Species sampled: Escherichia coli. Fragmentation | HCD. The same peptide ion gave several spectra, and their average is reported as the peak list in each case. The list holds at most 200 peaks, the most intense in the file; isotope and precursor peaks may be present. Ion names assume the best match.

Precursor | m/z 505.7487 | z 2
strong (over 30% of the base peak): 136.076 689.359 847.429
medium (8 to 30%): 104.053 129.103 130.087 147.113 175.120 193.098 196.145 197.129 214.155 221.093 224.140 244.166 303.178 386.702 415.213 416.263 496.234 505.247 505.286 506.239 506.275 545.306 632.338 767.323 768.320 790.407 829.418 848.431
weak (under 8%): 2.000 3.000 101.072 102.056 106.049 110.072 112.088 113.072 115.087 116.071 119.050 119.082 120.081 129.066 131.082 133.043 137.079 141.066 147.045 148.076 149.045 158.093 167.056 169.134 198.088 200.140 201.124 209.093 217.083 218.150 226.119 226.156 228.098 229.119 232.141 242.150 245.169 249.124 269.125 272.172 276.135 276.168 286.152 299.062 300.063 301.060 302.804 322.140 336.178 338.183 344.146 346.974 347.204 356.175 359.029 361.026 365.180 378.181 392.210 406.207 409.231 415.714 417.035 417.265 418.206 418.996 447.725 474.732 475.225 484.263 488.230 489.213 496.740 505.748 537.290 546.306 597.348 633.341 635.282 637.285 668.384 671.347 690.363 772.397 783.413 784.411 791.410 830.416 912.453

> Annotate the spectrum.
- imm Y, 136.08
- y8, 847.43
- y6, 689.36
- y8-H2O++, 415.21
- y7, 790.41
- y1, 175.12
- b2, 221.09
- y5, 632.34
- y3, 416.26
- y8-H2O, 829.42
- y8 iso1, 848.43
- y4, 545.31
- a2, 193.10
- y7-H2O++, 386.70
- internal IQ-CO, 214.16
- y2, 303.18
- y6 iso1, 690.36
- y8-H2O++ iso1, 415.71
- precursor++, 505.75
- y7 iso1, 791.41
- y2-NH3, 286.15
- imm Y iso1, 137.08
- imm Q, 101.07
- y8-H2O iso1, 830.42
- y5 iso1, 633.34
- y1-NH3, 158.09
- imm E, 102.06
- internal IQ, 242.15
- y7-H2O, 772.40
- y4 iso1, 546.31
- b3, 322.14
- imm R-NH3, 112.09
- y6-H2O, 671.35
- internal SE, 217.08
- y6-H2O++, 336.18
- y3 iso1, 417.27

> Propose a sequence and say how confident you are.
YGTGSEIQR
Probability correct: 99%

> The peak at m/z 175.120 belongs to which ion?
m/z 175.120, ion y1, the last residue (R), charge 1+.

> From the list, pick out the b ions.
b2 and b3.

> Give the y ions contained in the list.
y1, y2, y3, y4, y5, y6, y7 and y8.